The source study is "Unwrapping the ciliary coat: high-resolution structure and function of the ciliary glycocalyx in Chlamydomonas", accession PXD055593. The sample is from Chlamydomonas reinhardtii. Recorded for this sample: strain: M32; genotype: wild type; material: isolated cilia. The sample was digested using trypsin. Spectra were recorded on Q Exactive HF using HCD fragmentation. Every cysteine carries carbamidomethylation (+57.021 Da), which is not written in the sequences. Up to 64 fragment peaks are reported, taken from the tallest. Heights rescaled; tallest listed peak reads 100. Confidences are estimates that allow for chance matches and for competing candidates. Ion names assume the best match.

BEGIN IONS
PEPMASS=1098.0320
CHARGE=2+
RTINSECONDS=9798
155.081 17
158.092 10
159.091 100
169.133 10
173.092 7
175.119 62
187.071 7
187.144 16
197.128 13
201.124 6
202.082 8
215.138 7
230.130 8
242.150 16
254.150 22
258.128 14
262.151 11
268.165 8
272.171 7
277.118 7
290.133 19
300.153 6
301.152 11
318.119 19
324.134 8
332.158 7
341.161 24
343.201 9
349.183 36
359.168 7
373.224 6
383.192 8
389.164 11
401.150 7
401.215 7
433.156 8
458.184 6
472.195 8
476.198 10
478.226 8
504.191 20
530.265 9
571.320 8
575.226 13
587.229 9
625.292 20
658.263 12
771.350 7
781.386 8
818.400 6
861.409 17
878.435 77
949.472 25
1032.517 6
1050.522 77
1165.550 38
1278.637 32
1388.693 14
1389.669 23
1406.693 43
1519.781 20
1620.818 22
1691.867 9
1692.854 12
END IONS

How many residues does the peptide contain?
Peptide length = 20 residues.

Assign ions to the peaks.
155.08 int PG; 158.09 y1-NH3; 159.09 imm W; 173.09 int AT; 175.12 y1; 187.07 b2; 187.14 int TI-CO; 197.13 int TI-H2O; 215.14 int TI; 242.15 int IQ; 254.15 int PGV; 262.15 y2; 277.12 int FE; 332.16 y3-NH3; 349.18 y3; 389.16 int MWA; 401.22 int PGVF; 433.16 int DMW; 476.20 a4; 478.23 y4; 504.19 b4; 530.27 int PGVFE; 575.23 b5; 625.29 y5; 658.26 b6-H2O; 771.35 b7-H2O; 781.39 y7; 861.41 y8-NH3; 878.44 y8; 949.47 y9; 1032.52 y10-H2O; 1050.52 y10; 1165.55 y11; 1278.64 y12; 1388.69 y13-H2O; 1389.67 y13-NH3; 1406.69 y13; 1519.78 y14; 1620.82 y15; 1691.87 y16

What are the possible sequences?
#1 ADMWATIQLDTAPGVFESSR: near certain

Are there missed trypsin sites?
None were missed.

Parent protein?
Mastigoneme-like protein (Q8LRM7), residues 187 to 206 (not unique: other genes encoding it, 1).

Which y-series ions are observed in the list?
y1, y2, y3, y4, y5, y7, y8, y9, y10, y11, y12, y13, y14, y15 and y16.